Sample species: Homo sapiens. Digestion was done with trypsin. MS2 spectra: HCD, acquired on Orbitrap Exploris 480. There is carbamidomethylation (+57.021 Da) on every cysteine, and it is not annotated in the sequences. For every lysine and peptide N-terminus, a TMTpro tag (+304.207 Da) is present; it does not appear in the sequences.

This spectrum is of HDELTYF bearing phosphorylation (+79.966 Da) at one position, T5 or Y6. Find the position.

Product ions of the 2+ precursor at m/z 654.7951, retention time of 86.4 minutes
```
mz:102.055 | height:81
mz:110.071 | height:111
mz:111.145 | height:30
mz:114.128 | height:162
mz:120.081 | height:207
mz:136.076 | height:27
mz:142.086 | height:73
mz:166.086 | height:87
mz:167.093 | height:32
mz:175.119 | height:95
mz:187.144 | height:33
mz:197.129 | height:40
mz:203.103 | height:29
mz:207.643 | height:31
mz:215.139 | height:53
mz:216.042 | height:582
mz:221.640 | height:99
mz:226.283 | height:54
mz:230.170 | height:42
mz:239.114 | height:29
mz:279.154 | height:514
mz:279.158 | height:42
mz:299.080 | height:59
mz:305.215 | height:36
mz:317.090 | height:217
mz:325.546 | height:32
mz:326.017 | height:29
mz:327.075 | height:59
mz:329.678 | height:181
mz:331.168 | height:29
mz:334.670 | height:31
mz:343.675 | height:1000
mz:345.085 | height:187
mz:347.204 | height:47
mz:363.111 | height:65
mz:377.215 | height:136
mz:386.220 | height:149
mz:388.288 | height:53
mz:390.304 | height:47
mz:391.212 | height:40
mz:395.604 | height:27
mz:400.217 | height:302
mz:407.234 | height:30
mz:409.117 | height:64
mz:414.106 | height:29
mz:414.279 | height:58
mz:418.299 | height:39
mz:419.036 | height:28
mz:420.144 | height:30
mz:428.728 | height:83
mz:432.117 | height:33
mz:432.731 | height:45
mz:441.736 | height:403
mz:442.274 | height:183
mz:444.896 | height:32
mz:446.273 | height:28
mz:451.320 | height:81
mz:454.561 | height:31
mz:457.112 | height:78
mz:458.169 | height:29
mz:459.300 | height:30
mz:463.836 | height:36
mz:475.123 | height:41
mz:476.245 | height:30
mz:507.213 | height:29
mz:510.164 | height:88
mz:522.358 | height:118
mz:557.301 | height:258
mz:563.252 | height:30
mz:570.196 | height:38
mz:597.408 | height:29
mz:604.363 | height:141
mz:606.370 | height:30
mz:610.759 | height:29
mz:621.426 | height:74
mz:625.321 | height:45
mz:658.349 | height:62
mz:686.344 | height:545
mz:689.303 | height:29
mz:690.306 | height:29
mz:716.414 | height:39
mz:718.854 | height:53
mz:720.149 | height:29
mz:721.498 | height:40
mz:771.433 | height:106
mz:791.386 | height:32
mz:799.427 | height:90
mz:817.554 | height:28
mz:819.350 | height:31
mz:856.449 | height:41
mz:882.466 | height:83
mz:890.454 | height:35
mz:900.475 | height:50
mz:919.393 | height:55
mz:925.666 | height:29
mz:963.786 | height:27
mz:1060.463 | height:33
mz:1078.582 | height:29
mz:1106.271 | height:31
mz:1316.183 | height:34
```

Site: Y6. Peptide: HDELTY[Phospho]F. For y2 at 409.117 and b5 at 900.475, Y6 gives a match and placement on T5 gives none.

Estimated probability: 0.99
Fragment assignments:
- 166.09: y1
- 409.12: y2
- 510.16: y3
- 442.27: b1
- 557.30: b2
- 686.34: b3
- 799.43: b4
- 400.22: b4²⁺
- 900.48: b5
- 391.21: b4-H2O²⁺
- 882.47: b5-H2O
- 441.74: b5-H2O²⁺
- 563.25: b6-H2O²⁺
- 414.28: a1
- 658.35: a3
- 771.43: a4
- 458.17: int(LTY[Phospho])
- 102.06: imm. E
- 110.07: imm. H
- 120.08: imm. F
- 136.08: imm. Y
- 216.04: imm. Y(ph)
- 305.22: tag ion